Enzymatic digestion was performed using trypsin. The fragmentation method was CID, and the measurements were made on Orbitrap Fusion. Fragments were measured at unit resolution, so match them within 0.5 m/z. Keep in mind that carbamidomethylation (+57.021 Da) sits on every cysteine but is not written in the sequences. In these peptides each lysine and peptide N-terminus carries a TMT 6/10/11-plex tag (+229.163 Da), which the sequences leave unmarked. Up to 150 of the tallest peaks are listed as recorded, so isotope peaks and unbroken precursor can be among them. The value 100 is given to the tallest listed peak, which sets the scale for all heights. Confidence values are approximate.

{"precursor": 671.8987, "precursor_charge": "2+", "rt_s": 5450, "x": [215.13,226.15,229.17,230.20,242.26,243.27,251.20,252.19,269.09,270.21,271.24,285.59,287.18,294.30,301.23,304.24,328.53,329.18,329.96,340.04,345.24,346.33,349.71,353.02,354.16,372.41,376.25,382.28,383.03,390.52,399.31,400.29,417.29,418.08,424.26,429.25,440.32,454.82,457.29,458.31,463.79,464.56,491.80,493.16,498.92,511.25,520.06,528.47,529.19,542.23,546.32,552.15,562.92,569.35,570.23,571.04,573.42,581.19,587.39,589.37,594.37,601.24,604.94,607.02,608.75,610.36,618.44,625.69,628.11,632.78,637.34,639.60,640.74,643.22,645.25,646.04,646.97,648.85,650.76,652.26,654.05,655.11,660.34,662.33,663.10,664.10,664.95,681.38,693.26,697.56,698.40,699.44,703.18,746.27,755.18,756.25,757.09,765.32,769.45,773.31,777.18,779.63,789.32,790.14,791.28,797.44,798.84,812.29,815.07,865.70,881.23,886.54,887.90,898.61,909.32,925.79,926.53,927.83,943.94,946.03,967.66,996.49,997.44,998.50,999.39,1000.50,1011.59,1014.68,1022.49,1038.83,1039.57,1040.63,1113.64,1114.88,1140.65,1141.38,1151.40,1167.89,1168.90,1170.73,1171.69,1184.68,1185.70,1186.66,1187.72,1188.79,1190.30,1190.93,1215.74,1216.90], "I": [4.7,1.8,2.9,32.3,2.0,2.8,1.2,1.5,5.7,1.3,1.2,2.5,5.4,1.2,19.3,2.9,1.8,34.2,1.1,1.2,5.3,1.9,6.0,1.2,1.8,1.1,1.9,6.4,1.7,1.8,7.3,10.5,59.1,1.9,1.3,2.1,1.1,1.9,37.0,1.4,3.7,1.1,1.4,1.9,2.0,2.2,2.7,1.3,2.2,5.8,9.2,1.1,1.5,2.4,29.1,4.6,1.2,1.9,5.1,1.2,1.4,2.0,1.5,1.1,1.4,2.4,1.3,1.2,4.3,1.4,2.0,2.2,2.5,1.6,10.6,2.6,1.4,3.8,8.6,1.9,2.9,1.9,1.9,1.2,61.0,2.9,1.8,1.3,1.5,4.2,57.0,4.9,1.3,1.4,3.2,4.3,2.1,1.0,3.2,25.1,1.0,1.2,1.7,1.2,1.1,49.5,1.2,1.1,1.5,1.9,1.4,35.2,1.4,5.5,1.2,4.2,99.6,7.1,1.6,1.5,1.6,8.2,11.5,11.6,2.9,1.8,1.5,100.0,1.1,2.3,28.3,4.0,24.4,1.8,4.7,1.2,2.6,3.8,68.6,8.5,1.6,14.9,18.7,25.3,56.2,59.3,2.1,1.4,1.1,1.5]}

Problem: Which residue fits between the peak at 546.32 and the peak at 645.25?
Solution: The distance between the peaks is 98.93, which fits the residue mass of valine (V), 99.07.

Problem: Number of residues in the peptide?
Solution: The peptide has 9 residues.

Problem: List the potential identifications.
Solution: VQLQVELER
P(correct): 0.99

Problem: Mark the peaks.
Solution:
1014.68	y8
926.53	b6
663.10	precursor-H2O²⁺
417.29	y3
698.40	b4
797.44	b5
457.29	b2
886.54	y7
329.18	b1
570.23	b3
1039.57	b7
773.31	y6
301.23	a1
997.44	y8-NH3
645.25	y5
400.29	y3-NH3
546.32	y4
996.49	y8-H2O
542.23	a3
287.18	y2-NH3
699.44	b4 iso1
1140.65	a8
571.04	b3 iso1
1040.63	b7 iso1
769.45	a5
304.24	y2
529.19	y4-NH3
429.25	a2
458.31	b2 iso1

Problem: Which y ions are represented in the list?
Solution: y2, y3, y4, y5, y6, y7 and y8.

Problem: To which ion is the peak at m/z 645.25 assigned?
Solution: The signal at m/z 645.25 is annotated y5: the last 5 residues (VELER), charge 1+.

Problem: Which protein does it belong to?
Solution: N-terminal acetyltransferase A complex auxiliary subunit NAA15 (PAPYR_9584, A0ABQ8UAQ7), residues 207 to 215.